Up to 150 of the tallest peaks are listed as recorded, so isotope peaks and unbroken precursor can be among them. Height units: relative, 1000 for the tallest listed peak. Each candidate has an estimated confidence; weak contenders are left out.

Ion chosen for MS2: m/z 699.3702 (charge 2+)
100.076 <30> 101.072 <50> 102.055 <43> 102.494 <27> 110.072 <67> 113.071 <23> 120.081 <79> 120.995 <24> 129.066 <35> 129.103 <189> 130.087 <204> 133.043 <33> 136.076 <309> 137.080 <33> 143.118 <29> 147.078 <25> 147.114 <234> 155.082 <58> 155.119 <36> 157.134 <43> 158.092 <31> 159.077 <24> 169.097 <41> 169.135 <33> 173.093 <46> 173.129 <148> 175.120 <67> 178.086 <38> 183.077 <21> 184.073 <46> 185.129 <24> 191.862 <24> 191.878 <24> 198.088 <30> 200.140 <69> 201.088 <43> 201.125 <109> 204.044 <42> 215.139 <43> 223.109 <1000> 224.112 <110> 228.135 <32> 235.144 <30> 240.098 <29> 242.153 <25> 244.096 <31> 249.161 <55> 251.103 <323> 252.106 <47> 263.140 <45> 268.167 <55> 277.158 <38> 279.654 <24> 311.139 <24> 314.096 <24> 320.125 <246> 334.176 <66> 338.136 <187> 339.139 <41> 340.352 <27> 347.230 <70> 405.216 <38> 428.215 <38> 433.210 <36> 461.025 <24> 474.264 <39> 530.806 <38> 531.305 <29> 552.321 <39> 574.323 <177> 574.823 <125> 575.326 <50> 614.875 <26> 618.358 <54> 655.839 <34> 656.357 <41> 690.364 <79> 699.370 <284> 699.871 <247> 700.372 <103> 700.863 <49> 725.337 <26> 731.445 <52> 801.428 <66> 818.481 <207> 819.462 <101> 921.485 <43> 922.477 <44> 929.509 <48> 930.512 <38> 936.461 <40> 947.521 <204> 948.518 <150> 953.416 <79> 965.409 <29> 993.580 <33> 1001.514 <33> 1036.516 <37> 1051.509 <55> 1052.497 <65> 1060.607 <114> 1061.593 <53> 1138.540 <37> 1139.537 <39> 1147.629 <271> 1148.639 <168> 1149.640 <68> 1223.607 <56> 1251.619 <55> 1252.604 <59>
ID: SYSLESIRDSIK
Confidence: 99%
Alternatives: n/a
Modifications: none
Chemical formula: C60H100N16O22
Calculated monoisotopic mass: 1396.7198 Da
Bonds covered: 9 of 11
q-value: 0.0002
Order not shown by the fragments: S1-Y2, R8-D9
Interpreted peaks:
ion	m/z
y1 +K	147.11
y3 +SI	347.23
y5 +RD	618.36
y6 +I	731.45
y7 +S	818.48
y8 +E	947.52
y8++	474.26
y9 +L	1060.61
y9++	530.81
y10 +S	1147.63
y10++	574.32
b2 +SY	251.10
b3 +S	338.14
b9	1051.51
b10 +S	1138.54
b11 +I	1251.62
y1-H2O	129.10
y1-NH3	130.09
y8-H2O	929.51
b3-H2O	320.13
b4-H2O	433.21
a2	223.11
prec-H2O++	690.36
prec++	699.37
internal-SL-CO	173.13
internal-SL	201.13
E immonium	102.06
Y immonium	136.08
Y immonium 13C	137.08
a2 13C	224.11
b2 13C	252.11
b3 13C	339.14
y9++ 13C	531.31
y10++ 13C	574.82
y10++ 13C2	575.33
prec++ 13C	699.87
prec++ 13C2	700.37
y8-H2O 13C	930.51
y8 13C	948.52
b10 13C	1139.54
y10 13C	1148.64
y10 13C2	1149.64

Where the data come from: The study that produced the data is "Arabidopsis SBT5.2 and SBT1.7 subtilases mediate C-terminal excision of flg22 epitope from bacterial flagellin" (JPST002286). Sample conditions: organism: Arabidopsis thaliana; strain: Columbia; material: submerged culture medium; genotype: wild type; medium: B5 liquid medium with 1% sucrose; extract: Lys-C/trypsin digest. For digestion, trypsin was used. Recorded with HCD fragmentation (instrument: Q Exactive).